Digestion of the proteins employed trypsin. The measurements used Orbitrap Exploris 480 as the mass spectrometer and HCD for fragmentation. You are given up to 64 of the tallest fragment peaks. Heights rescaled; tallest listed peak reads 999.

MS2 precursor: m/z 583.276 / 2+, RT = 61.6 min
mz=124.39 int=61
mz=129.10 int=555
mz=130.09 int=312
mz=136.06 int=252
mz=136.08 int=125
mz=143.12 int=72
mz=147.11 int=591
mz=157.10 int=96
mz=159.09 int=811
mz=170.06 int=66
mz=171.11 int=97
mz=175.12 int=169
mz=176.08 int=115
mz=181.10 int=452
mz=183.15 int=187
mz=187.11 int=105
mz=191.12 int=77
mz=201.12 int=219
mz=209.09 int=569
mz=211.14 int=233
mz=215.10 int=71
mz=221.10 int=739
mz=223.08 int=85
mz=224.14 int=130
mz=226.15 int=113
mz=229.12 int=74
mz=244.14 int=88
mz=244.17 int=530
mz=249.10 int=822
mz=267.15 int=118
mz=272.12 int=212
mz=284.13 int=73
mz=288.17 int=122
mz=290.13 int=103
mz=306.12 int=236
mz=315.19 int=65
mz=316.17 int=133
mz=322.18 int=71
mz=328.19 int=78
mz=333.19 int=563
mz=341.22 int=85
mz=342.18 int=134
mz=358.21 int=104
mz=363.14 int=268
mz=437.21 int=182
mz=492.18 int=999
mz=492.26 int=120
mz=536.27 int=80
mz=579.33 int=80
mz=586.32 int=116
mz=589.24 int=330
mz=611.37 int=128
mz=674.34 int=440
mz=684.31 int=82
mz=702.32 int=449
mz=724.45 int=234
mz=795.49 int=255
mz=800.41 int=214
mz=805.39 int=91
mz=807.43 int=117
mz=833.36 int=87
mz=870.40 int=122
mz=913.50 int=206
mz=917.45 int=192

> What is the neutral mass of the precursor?
From (m/z − 1.00728) × 2 we get 1164.537 Da.

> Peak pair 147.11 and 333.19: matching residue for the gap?
A gap of 186.08 fits tryptophan (W), residue mass 186.08.

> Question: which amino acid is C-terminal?
Lysine (K).

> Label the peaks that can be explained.
y1 at 147.11, y2 at 333.19, y8 at 917.45, b2 at 249.10, b3 at 306.12, b4 at 363.14, b5 at 492.18, b6 at 589.24, b7 at 702.32, b8 at 833.36, y1-H2O at 129.10, y1-NH3 at 130.09, y2-NH3 at 316.17, b7-H2O at 684.31, a2 at 221.10, PL-CO internal at 183.15, PL internal at 211.14, PLM internal at 342.18, W immonium at 159.09

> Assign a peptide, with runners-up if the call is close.
[-17.0265]-QHGGEPLMWK (99%)

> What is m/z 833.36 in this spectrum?
Ion: b8. m/z: 833.36. Corresponds to the first 8 residues (QHGGEPLM), charge 1+.